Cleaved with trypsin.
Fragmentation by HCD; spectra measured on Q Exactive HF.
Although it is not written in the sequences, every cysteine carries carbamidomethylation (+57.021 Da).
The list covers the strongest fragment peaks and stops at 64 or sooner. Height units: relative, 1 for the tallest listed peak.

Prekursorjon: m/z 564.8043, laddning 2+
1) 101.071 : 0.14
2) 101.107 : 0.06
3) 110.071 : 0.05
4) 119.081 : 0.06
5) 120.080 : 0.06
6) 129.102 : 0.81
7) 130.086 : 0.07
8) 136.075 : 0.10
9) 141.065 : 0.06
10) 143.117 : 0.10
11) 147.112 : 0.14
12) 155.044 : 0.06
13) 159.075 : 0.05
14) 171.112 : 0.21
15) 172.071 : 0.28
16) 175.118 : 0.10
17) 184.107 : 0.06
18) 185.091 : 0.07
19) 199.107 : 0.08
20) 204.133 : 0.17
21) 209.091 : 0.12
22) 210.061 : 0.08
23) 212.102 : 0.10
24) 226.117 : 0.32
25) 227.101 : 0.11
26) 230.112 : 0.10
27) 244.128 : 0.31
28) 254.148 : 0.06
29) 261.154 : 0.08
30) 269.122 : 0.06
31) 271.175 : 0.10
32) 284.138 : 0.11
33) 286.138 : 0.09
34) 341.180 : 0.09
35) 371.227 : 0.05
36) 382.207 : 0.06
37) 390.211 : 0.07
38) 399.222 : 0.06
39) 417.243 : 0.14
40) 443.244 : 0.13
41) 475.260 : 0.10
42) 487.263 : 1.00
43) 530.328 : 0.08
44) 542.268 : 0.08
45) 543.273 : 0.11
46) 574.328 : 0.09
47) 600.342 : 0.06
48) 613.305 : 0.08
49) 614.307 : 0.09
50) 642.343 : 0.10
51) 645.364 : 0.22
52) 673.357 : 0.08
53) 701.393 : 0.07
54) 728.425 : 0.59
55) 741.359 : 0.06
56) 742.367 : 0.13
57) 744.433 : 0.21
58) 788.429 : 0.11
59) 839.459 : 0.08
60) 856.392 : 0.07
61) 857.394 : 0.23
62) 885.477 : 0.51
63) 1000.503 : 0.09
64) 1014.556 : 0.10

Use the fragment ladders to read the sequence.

Taking the precursor at m/z 564.8043 with its charge of 2+, we get a neutral mass of 1127.594 Da.

y series | from C-terminus | start H2O + H+ (19.018):
y1 147.112: +128.094 = K
y2 204.133: +57.021 = G
y3 390.211: +186.078 = W
y4 487.263: +97.052 = P
y5 600.342: +113.079 = L/I
y6 701.393: +101.051 = T
y7 788.429: +87.036 = S
y8 885.477: +97.048 = P
y9 1000.503: +115.026 = D
Gap between the last y ion and the whole peptide (MH+): 128.10 = K

b series | from N-terminus | start H+ (1.007):
b2 244.128: +243.121 = a gap, perhaps D + K, or G + W, or R + S
b3 341.180: +97.052 = P
b(n) 642.343: +301.163 = residues not identified by this step

The spectrum is assigned to KDPSTIPWGK, calculated mass 1127.598 Da. These steps cannot tell L from I.

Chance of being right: 0.99
Annotation: 147.112 [y1], 204.133 [y2], 390.211 [y3], 487.263 [y4], 600.342 [y5], 701.393 [y6], 788.429 [y7], 885.477 [y8], 443.244 [y8^2], 1000.503 [y9], 244.128 [b2], 341.180 [b3], 642.343 [b6], 129.102 [y1-H2O], 130.086 [y1-NH3], 226.117 [b2-H2O], 227.101 [b2-NH3], 101.107 [a1], 286.138 [PST internal], 399.222 [PSTI internal]